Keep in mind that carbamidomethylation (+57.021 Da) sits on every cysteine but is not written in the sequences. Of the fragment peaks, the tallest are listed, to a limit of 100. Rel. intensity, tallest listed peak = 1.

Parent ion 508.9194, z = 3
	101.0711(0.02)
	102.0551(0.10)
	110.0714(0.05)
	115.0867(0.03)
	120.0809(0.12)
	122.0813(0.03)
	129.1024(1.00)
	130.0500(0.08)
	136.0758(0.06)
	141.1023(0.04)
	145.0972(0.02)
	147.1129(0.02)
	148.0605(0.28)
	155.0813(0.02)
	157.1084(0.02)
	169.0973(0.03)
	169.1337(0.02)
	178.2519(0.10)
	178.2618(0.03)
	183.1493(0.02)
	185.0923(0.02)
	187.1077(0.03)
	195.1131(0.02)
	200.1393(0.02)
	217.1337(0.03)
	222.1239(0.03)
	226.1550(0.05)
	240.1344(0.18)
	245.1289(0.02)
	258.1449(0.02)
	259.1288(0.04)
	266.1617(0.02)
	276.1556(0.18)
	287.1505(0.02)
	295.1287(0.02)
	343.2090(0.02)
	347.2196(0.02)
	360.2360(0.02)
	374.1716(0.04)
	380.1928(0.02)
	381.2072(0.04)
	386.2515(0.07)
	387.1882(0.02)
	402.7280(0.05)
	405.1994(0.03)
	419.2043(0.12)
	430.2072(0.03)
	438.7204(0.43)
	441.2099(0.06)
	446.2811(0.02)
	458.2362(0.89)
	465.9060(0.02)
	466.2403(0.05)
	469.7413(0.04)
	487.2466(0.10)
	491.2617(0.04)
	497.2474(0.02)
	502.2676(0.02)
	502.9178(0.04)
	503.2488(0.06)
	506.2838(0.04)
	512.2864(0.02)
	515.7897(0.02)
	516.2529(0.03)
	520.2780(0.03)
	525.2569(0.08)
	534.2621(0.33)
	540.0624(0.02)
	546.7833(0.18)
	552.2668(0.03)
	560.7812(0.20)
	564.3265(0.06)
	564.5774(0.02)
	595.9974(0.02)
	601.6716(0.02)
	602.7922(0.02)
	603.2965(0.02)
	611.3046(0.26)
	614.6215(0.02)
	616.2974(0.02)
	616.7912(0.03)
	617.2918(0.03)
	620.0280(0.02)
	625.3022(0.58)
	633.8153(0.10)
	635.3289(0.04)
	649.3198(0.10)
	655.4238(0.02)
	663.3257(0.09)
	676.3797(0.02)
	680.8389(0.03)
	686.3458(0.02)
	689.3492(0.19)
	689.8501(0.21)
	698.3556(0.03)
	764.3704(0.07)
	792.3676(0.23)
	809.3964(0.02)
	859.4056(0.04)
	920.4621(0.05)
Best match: RSVDFRDPFEKE (firm)
Theoretical neutral mass: 1523.7369 Da
Precursor error: -0.3 ppm
Share of listed intensity explained: 56%
Bonds covered: 8 of 11
Source protein: E3 ubiquitin-protein ligase RBBP6 (RBBP6, Q7Z6E9)
Protein's organism: Homo sapiens
Measured neutral mass: 1523.736 Da
Residues the ladder does not order: R1-V3, F5-R6
Assigned peaks:
102.0551,immonium E
120.0809,immonium F
130.0500,y1-H2O
148.0605,y1
169.0973,int SV-H2O
187.1077,int SV
217.1337,int PF-CO
245.1289,int PF
258.1449,y2-H2O
259.1288,y2-NH3
276.1556,y2
343.2090,b3
374.1716,int PFE
381.2072,b6²⁺
387.1882,y3-H2O
405.1994,y3
419.2043,int DFR
430.2072,b7-NH3²⁺
438.7204,b7²⁺
441.2099,b4-NH3
458.2362,b4
487.2466,b8²⁺
502.2676,int PFEK
502.9178,parent-H2O³⁺
503.2488,parent-NH3³⁺
525.2569,y8-H2O²⁺
534.2621,y8²⁺
552.2668,y4
560.7812,b9²⁺
616.2974,b10-H2O²⁺
616.7912,b10-NH3²⁺
617.2918,b10-NH3²⁺ iso1
625.3022,b10²⁺
649.3198,y5
680.8389,b11-NH3²⁺
689.3492,b11²⁺
689.8501,b11²⁺ iso1
859.4056,b7-NH3

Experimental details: The sample material stems from Homo sapiens. The sample: material: cell lysate affinity pull-down; extract: anti-HA pull-down. The protease used was Glu-C. Run on Orbitrap Fusion Lumos, fragmented with HCD.